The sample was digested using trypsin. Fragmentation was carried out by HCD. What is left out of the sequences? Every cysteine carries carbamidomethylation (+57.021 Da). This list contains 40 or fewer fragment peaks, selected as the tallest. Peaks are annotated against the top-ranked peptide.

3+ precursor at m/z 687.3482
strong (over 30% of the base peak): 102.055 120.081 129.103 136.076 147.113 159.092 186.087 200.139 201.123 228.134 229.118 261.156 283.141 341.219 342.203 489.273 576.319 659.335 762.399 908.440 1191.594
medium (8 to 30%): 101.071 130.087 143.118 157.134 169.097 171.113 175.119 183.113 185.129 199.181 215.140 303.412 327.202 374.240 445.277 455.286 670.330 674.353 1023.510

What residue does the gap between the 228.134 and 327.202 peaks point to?
Observed difference: 99.068. Matching residue: valine (V). Residue mass: 99.068.

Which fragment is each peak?
a1: 101.071
immonium E: 102.055
immonium F: 120.081
y1-18: 129.103
y1-17: 130.087
int LG-28: 143.118
y1: 147.113
int AL-28: 157.134
immonium W: 159.092
int PA: 169.097
int LG: 171.113
int AL: 185.129
int GQ: 186.087
a2: 200.139
int VE-28: 201.123
b2: 228.134
int VE: 229.118
y3: 261.156
int PAN: 283.141
b3: 327.202
y4: 374.240
y5: 445.277
y6: 576.319
y7: 762.399
y17-17^2: 908.440
y9: 1023.510
y11: 1191.594

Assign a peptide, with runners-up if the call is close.
QVVVEGQEPANFWMALGGK (99%)

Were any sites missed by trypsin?
No.

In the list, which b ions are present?
b2 and b3.

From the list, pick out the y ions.
y1, y3, y4, y5, y6, y7, y9 and y11.